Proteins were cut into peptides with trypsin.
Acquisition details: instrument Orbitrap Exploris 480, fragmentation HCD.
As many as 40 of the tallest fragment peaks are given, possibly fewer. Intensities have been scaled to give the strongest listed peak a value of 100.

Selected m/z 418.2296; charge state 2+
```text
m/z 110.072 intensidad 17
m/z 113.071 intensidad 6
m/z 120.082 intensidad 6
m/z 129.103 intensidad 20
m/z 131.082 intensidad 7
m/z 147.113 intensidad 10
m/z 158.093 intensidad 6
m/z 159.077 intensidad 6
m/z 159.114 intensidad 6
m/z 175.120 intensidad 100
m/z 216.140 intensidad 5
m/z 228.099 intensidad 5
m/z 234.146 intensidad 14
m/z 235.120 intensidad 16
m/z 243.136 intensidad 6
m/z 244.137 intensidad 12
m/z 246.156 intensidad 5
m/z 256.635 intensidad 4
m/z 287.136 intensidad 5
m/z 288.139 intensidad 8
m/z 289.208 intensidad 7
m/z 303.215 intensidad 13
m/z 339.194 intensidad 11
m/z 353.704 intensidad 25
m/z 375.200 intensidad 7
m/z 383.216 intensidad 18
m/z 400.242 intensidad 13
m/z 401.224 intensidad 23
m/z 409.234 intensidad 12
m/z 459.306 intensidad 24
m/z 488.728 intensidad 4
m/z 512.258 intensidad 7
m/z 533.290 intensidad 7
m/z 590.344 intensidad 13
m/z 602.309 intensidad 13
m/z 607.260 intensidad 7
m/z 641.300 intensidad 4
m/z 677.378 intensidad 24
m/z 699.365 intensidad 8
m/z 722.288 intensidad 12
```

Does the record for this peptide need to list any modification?
None to report.

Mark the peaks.
175.120 y1, 677.378 y6, 459.306 y4, 590.344 y5, 303.215 y2, 339.194 y6(2+), 288.139 int MGV, 131.082 a2, 158.093 y1-NH3, 159.077 b2, 228.099 b3-H2O

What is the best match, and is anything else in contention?
GTSMGVKR [confident]

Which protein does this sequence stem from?
Small ribosomal subunit protein uS13 (rps13, Q6LXN1, Methanococcus maripaludis), residues 140 to 147.

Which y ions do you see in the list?
y1, y2, y4, y5 and y6.

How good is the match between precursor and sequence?
Compared with the calculated m/z (418.2264), the error amounts to +7.7 ppm.

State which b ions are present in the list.
b2.